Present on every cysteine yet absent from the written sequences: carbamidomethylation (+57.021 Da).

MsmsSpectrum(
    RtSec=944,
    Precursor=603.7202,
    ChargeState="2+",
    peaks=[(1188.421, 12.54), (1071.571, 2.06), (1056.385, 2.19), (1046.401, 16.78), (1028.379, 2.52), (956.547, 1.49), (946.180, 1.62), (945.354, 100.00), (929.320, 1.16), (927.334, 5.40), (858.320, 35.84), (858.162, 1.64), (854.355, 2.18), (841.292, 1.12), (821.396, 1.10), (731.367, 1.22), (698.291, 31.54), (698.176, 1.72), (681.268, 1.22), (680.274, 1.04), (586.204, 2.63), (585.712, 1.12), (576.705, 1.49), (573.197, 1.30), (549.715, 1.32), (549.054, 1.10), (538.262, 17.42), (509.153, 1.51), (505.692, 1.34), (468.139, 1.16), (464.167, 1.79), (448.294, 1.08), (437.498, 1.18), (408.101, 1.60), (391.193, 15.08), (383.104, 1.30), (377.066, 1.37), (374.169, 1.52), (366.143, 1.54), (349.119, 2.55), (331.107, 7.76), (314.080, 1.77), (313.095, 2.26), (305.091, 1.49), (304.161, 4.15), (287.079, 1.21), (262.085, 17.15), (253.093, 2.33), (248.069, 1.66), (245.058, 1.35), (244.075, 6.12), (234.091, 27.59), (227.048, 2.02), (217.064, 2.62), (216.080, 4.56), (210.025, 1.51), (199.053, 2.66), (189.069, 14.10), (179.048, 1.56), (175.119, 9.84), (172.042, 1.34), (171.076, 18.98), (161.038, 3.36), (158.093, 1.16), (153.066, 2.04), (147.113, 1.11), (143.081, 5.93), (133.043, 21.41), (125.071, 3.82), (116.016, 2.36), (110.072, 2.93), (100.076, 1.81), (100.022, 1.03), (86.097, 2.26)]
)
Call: CTSCCFSER (prob. 0.99)
Modifications: only the fixed ones
Calculated monoisotopic mass: 1205.4264 Da
Precursor mass error: -0.4 ppm
Matched intensity: 69%
Observed mass: 1205.426 Da
Order not shown by the fragments: none
Peak annotations:
- 175.119: y1
- 304.161: y2
- 391.193: y3
- 538.262: y4
- 698.291: y5
- 858.320: y6
- 945.354: y7
- 1046.401: y8
- 262.085: b2
- 349.119: b3
- 509.153: b4
- 158.093: y1-NH3
- 374.169: y3-NH3
- 681.268: y5-NH3
- 841.292: y6-NH3
- 244.075: b2-H2O
- 331.107: b3-H2O
- 133.043: a1
- 234.091: a2
- 248.069: int(SC)
- 408.101: int(SCC)
- 468.139: int(CCF)

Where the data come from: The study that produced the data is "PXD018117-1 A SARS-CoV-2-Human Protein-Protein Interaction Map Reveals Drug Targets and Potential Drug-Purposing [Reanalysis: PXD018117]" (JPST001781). Digestion of the proteins employed trypsin. Source instrument: Q Exactive Plus.